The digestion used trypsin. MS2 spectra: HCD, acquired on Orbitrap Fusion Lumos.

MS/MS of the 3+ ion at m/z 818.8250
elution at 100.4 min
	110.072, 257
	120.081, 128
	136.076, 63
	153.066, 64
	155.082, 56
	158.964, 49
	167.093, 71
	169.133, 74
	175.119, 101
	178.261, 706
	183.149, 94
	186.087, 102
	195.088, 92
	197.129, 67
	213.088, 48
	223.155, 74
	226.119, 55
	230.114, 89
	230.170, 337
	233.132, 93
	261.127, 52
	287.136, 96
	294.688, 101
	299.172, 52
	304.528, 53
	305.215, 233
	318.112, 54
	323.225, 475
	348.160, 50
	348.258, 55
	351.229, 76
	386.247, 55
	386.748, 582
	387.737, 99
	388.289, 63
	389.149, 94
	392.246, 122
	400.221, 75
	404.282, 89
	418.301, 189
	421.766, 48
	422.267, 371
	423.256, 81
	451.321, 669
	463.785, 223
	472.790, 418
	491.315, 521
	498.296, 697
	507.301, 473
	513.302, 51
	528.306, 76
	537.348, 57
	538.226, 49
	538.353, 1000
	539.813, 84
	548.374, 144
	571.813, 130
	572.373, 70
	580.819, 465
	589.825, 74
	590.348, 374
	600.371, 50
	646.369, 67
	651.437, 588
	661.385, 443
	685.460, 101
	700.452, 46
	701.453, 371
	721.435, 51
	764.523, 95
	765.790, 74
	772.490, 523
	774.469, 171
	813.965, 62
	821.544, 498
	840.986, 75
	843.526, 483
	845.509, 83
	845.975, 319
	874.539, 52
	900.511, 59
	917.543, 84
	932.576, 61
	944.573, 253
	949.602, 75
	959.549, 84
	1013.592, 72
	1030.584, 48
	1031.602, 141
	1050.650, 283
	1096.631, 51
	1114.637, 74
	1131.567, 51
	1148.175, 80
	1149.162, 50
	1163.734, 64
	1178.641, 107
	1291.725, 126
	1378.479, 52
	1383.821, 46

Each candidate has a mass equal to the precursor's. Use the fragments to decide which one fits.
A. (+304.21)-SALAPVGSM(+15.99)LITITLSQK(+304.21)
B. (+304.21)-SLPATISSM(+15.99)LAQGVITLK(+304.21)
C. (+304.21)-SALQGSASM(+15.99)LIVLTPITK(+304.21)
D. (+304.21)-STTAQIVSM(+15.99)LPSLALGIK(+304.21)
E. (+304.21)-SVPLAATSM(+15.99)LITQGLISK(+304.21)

E = (+304.21)-SVPLAATSM(+15.99)LITQGLISK(+304.21). Totals of matched b and y ions: 3 for A, 4 for B, 4 for C, 2 for D and 17 for E.

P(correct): 99%
Peak assignments: int(TQG) = 287.14, int(QGL) = 299.17, intact tag = 305.22, int(SM(+15.99)L) = 348.16, b1 = 392.25, int(ITQG) = 400.22, y1 = 451.32, b2 = 491.32, y2 = 538.35, y3 = 651.44, b4 = 701.45, y4 = 764.52, b5 = 772.49, y5 = 821.54, b6 = 843.53, y6-NH3 = 932.58, b7 = 944.57, y6 = 949.60, b8-H2O = 1013.59, b8 = 1031.60, y7 = 1050.65, b9-CH4SO = 1114.64, y8 = 1163.73, b9 = 1178.64, b10 = 1291.73